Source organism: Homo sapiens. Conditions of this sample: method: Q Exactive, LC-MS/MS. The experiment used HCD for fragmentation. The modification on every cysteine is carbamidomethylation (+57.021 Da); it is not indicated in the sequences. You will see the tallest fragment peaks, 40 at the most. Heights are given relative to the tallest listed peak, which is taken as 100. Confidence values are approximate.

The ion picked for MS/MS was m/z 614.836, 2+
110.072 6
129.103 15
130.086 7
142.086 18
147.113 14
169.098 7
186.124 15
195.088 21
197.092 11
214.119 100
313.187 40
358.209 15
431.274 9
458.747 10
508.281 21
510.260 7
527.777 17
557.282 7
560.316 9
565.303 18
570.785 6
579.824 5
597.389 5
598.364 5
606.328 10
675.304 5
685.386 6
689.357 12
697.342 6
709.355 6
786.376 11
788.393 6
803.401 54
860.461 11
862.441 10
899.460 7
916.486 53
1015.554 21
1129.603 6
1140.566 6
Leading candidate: VNVLNEEQRK
Estimated confidence: 99%
PTMs: none
Chemical formula: C51H89N17O18
Theoretical neutral mass: 1227.6571 Da
Share of listed intensity explained: 72%
Organism: Homo sapiens
Neutral mass: 1227.657 Da
Marked peaks:
129.103	y1-18
130.086	y1-17
147.113	y1
186.124	a2
197.092	b2-17
214.119	b2
313.187	b3
431.274	y3
458.747	y7^2+
508.281	y8^2+
560.316	y4
565.303	y9^2+
606.328	prec-17^2+
689.357	y5
786.376	y6-17
803.401	y6
899.460	y7-17
916.486	y7
1015.554	y8
1129.603	y9